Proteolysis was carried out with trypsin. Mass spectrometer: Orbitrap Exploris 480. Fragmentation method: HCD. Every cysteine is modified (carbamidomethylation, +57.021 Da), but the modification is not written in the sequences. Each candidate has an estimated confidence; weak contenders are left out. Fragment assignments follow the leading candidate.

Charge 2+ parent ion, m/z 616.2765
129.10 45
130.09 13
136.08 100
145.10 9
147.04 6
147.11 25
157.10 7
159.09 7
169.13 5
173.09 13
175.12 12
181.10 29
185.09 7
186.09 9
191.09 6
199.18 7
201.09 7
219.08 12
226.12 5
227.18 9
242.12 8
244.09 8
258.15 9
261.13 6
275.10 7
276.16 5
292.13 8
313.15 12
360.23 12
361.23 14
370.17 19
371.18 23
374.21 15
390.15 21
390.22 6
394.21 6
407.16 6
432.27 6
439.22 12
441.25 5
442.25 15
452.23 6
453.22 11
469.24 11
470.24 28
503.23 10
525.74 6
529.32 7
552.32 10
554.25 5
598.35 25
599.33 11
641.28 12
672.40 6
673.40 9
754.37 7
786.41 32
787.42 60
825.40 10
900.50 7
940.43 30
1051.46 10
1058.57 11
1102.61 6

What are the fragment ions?
- 147.11: y(1) +K
- 276.16: y(2) +E
- 439.22: y(3) +Y
- 554.25: y(4) +D
- 641.28: y(5) +S
- 754.37: y(6) +L
- 825.40: y(7) +A
- 940.43: y(8) +D
- 292.13: b(2) +YQ
- 407.16: b(3) +D
- 129.10: y(1)-H2O
- 130.09: y(1)-NH3
- 258.15: y(2)-H2O
- 1051.46: y(9)-NH3
- 525.74: y(9)-H2O^2
- 275.10: b(2)-NH3
- 136.08: imm(Y)

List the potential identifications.
YQDALSDYEK (0.99)